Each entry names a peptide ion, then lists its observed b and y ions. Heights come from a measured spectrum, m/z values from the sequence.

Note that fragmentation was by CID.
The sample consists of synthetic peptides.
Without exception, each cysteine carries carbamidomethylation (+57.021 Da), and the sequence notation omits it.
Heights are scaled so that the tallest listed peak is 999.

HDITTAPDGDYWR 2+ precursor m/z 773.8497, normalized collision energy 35
{253.093, 160} = b2
{361.198, 10} = y2
{366.177, 110} = b3
{454.709, 10} = b9^2+
{467.225, 60} = b4
{524.262, 200} = y3
{568.273, 70} = b5
{591.265, 10} = y10^2+
{593.754, 20} = b11^2+
{639.289, 420} = y4
{686.794, 20} = b12^2+
{696.310, 300} = y5
{705.320, 10} = y12^2+
{811.337, 30} = y6
{851.389, 130} = b8
{908.390, 999} = y7
{979.427, 280} = y8
{1023.438, 100} = b10
{1080.474, 290} = y9
{1181.522, 450} = y10
{1294.606, 340} = y11
{1372.580, 20} = b12
{1409.633, 120} = y12

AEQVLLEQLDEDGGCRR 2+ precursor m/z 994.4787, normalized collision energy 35
{329.146, 100} = b3
{331.220, 10} = y2
{428.214, 110} = b4
{539.241, 30} = y9^2+
{541.298, 190} = b5
{548.272, 40} = y4
{603.270, 100} = y10^2+
{605.294, 999} = y5
{654.382, 300} = b6
{667.791, 50} = y11^2+
{720.321, 160} = y6
{724.333, 60} = y12^2+
{780.875, 90} = y13^2+
{783.425, 340} = b7
{830.410, 90} = y14^2+
{849.363, 589} = y7
{894.439, 599} = y15^2+
{907.423, 30} = b16^2+
{911.483, 270} = b8
{958.960, 90} = y16^2+
{964.390, 140} = y8
{1024.567, 360} = b9
{1077.474, 20} = y9
{1139.594, 240} = b10
{1205.533, 90} = y10
{1268.637, 120} = b11
{1334.575, 30} = y11
{1383.664, 260} = b12
{1440.685, 20} = b13
{1447.659, 20} = y12
{1560.744, 10} = y13
{1813.839, 130} = b16

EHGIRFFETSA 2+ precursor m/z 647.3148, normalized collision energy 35
{267.109, 138} = b2
{278.135, 138} = y3
{407.177, 103} = y4
{437.214, 138} = b4
{485.753, 34} = y8^2+
{508.751, 241} = b8^2+
{554.246, 276} = y5
{559.275, 586} = b9^2+
{582.793, 413} = y10^2+
{593.315, 930} = b5
{602.791, 999} = b10^2+
{740.384, 69} = b6
{857.415, 69} = y7
{887.452, 138} = b7
{1016.495, 207} = b8
{1027.521, 586} = y9

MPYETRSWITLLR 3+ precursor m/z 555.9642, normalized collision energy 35
{175.119, 20} = y1
{201.147, 20} = y3^2+
{229.101, 20} = b2
{288.203, 30} = y2
{392.164, 20} = b3
{401.287, 20} = y3
{502.335, 90} = y4
{521.206, 30} = b4
{522.819, 20} = y8^2+
{526.237, 60} = b8^2+
{573.343, 80} = y9^2+
{582.779, 20} = b9^2+
{615.419, 50} = y5
{637.864, 130} = y10^2+
{719.396, 450} = y11^2+
{767.922, 999} = y12^2+